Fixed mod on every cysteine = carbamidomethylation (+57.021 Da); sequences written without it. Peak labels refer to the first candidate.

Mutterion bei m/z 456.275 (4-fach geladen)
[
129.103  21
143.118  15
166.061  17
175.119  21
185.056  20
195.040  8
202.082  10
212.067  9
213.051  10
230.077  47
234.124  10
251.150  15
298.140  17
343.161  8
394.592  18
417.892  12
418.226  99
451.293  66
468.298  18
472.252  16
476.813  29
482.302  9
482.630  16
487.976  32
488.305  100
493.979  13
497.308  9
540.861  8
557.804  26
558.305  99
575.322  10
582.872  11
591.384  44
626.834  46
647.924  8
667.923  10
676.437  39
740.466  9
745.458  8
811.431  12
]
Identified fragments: 175.119: y1, 476.813: y8²⁺, 540.861: y9²⁺, 591.384: y10²⁺, 394.592: y10³⁺, 647.924: y11²⁺, 676.437: y12²⁺, 451.293: y12³⁺, 740.466: y13²⁺, 493.979: y13³⁺, 230.077: b2, 343.161: b3, 468.298: y8-NH3²⁺, 582.872: y10-NH3²⁺, 667.923: y12-NH3²⁺, 212.067: b2-H2O, 213.051: b2-NH3, 202.082: a2
Interpretation: DNIQGITKPAIRRLAR
Confidence in the match: 99%
Other possibilities: none
Molecular formula: C78H140N28O22
Calculated mass: 1821.0697 Da
Protein: Histone H4 (H4C1, P62805)
Location: 25-40
Residues whose order the peaks leave open: D1-N2, P9-A15

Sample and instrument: The biological source of the sample is Homo sapiens. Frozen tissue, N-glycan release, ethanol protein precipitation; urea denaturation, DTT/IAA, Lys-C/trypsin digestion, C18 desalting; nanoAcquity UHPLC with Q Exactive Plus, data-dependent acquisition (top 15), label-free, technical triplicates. Recorded for this sample: material: lung tissue; clinical group: lung adenocarcinoma tumor; method: nanoLC-MS/MS, Q Exactive Plus, data-dependent, label-free. The protease here was trypsin. Peptides were fragmented with HCD.